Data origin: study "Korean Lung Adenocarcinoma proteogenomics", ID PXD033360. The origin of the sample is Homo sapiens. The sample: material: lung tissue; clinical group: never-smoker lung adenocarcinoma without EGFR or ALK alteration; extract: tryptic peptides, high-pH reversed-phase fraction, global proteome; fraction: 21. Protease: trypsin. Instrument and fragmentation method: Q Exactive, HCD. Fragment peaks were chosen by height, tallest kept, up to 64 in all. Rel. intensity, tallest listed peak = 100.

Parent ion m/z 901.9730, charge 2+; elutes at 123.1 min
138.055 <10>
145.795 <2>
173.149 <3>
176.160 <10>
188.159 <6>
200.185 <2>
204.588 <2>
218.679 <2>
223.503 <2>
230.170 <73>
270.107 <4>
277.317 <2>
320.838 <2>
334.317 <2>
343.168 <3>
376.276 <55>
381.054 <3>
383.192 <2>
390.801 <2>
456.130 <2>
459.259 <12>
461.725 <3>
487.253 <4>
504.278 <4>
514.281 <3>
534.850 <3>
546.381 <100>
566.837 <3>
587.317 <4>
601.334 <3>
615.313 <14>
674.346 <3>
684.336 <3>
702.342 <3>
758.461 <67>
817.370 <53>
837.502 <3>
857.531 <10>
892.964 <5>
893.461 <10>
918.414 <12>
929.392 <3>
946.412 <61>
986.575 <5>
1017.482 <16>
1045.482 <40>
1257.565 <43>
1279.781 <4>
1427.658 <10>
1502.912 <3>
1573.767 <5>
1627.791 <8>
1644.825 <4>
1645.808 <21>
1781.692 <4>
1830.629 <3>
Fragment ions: 376.28 is y1; 546.38 is y3; 758.46 is y5; 857.53 is y6; 986.58 is y7; 487.25 is b2; 615.31 is b3; 702.34 is b4; 817.37 is b5; 946.41 is b6; 1045.48 is b7; 1257.57 is b9; 1427.66 is b11; 684.34 is b4-H2O; 929.39 is b6-NH3; 459.26 is a2; 587.32 is a3; 674.35 is a4; 918.41 is a6; 1017.48 is a7; 892.96 is prec-H2O²⁺; 893.46 is prec-NH3²⁺; 270.11 is int(PDG); 383.19 is int(PDGI); 230.17 is whole tag
First choice: [TMT6plex]-PC[Carbamidomethyl]QSDEVPDGIK[TMT6plex] [0.99]
Mods: a TMT 6/10/11-plex tag on the N-terminus, carbamidomethylation on C2 and a TMT 6/10/11-plex tag on K12; Chemical formula: C71[13C]8H129N17[15N]2O26S; Mass error: +1.6 ppm; Share of listed intensity explained: 82%; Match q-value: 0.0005; Protein match: ERO1-like protein alpha (ERO1A, Q96HE7); Location: 103-114; Protein's organism: Homo sapiens; Neutral mass: 1801.931 Da; Residues whose order the peaks leave open: P1-C2, P8-D9, G10-I11